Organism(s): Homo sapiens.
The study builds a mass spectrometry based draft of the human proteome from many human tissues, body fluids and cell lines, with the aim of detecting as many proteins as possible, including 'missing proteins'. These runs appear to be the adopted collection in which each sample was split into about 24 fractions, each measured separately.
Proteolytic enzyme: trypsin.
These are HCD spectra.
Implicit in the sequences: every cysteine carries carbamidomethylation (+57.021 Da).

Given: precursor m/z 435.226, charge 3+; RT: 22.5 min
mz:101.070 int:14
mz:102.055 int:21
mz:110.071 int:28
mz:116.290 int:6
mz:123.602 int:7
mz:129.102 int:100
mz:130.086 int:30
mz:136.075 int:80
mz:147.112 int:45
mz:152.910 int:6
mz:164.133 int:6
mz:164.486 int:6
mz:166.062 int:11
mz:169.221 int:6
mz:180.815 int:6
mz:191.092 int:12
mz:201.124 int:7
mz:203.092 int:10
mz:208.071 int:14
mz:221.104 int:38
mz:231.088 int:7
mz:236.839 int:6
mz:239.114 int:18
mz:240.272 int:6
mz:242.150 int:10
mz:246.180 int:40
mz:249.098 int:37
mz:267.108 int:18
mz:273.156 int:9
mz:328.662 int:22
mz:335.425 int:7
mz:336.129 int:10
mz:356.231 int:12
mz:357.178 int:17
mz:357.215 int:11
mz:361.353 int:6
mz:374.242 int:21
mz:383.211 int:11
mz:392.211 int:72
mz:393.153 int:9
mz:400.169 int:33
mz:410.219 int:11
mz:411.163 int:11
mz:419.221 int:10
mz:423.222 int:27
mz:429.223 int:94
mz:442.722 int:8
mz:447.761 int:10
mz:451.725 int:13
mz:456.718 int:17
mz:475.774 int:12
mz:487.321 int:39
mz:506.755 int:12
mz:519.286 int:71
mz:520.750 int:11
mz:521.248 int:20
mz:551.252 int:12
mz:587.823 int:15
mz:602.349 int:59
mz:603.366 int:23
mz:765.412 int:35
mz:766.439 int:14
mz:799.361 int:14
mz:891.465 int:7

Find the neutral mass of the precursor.
M = (m/z − 1.00728) × 3 = 1302.656 Da.

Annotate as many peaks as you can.
y_1-H2O 129.102 | prec-H2O³⁺ 429.223 | imm(Y) 136.075 | y_10³⁺ 392.211 | y_9²⁺ 519.286 | y_5 602.349 | y_1 147.112 | y_2 246.180 | y_4 487.321 | b_2-H2O 249.098 | y_6 765.412 | b_7-H2O²⁺ 400.169 | y_1-NH3 130.086 | imm(H) 110.071 | a_1 102.055 | y_3 374.242 | b_5-H2O 521.248 | a_2 239.114 | b_2 267.108 | int. DLQ 357.178 | b_8-H2O²⁺ 456.718 | y_10²⁺ 587.823 | imm(Q) 101.070 | y_3-H2O 356.231 | y_8²⁺ 475.774 | y_3-NH3 357.215 | b_4 411.163 | b_9-H2O²⁺ 520.750 | y_6²⁺ 383.211 | int. LQ 242.150 | b_3-H2O 336.129 | b_4-H2O 393.153 | int. SGK 273.156

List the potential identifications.
[+42.0106]-SHSGKYDLQVK 99%